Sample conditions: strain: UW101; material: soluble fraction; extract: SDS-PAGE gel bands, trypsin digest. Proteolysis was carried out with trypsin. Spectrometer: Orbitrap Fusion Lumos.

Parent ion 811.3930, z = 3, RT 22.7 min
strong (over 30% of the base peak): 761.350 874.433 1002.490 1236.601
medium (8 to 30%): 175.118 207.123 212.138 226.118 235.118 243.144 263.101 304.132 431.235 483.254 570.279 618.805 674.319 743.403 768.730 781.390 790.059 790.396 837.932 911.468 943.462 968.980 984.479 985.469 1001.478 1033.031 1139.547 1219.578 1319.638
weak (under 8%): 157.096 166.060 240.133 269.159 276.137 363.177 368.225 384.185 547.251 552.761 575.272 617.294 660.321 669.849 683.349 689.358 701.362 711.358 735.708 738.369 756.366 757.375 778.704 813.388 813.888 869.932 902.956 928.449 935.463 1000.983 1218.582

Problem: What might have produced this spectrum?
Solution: VGM(ox)KDFLNKM(ox)PHQLSGGEQQR - secure

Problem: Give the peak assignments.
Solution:
m/z 175.118: y(1)
m/z 431.235: y(3)
m/z 617.294: y(5)
m/z 674.319: y(6)
m/z 761.350: y(7)
m/z 874.433: y(8)
m/z 1002.490: y(9)
m/z 1139.547: y(10)
m/z 570.279: y(10)^2
m/z 1236.601: y(11)
m/z 618.805: y(11)^2
m/z 756.366: y(13)^2
m/z 813.388: y(14)^2
m/z 869.932: y(15)^2
m/z 943.462: y(16)^2
m/z 1000.983: y(17)^2
m/z 157.096: b(2)
m/z 304.132: b(3)
m/z 547.251: b(5)
m/z 1001.478: b(18)^2
m/z 984.479: y(9)-18
m/z 985.469: y(9)-17
m/z 1218.582: y(11)-18
m/z 1219.578: y(11)-17
m/z 1319.638: y(12)-64
m/z 781.390: y(14)-64^2
m/z 837.932: y(15)-64^2
m/z 911.468: y(16)-64^2
m/z 968.980: y(17)-64^2
m/z 240.133: b(3)-64
m/z 368.225: b(4)-64
m/z 483.254: b(5)-64
m/z 743.403: b(7)-64
m/z 928.449: b(17)-17^2
m/z 276.137: a(3)
m/z 790.059: precursor-64^3
m/z 207.123: internal PH-28
m/z 235.118: internal PH
m/z 243.144: internal NK
m/z 263.101: internal DF
m/z 363.177: internal PHQ
m/z 790.396: precursor-64^3 iso1
m/z 813.888: y(14)^2 iso1

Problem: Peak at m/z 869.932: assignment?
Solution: Peak at m/z 869.932, assigned y(15)^2: the last 15 residues (LNKMPHQLSGGEQQR), charge 2+.